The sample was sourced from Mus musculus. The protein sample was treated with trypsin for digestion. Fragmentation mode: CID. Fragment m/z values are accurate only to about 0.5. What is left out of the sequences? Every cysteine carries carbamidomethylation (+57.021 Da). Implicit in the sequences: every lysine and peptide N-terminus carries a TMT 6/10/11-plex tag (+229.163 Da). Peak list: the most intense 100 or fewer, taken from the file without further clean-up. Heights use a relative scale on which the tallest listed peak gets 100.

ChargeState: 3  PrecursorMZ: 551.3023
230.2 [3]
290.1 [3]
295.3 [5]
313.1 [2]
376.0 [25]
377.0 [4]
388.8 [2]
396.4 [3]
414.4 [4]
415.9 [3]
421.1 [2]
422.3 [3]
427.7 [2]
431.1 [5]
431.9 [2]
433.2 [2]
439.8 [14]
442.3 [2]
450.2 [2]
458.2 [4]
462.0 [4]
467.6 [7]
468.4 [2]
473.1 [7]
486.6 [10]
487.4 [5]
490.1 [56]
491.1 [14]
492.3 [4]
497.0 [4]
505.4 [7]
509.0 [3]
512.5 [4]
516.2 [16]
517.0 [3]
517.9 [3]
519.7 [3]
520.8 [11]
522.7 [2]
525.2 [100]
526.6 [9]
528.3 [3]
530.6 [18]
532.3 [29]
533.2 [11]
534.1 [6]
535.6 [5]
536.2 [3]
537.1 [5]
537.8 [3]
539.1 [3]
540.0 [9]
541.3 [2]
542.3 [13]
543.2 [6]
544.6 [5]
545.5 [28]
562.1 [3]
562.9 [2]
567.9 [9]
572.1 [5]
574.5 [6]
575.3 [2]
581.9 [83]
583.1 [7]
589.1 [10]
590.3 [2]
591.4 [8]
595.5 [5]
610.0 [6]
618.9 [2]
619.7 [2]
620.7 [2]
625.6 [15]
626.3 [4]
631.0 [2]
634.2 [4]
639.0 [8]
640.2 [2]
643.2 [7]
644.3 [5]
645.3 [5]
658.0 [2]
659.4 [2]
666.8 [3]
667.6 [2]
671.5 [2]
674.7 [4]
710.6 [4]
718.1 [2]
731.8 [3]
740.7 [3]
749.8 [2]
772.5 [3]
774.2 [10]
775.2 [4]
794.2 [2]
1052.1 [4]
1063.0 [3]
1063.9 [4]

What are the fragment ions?
y1 +K = 376.0 | y2 +N = 490.1 | y3 +V = 589.1 | y5 2+ +CE = 439.8 | b4 = 643.2 | b5 +M = 774.2 | b7 2+ +CE = 532.3 | b8 2+ +V = 581.9 | a3 = 516.2 | y1 M+1 = 377.0 | y2 M+1 = 491.1 | b5 M+1 = 775.2

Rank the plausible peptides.
INSVMCEVNK (confidence 99%)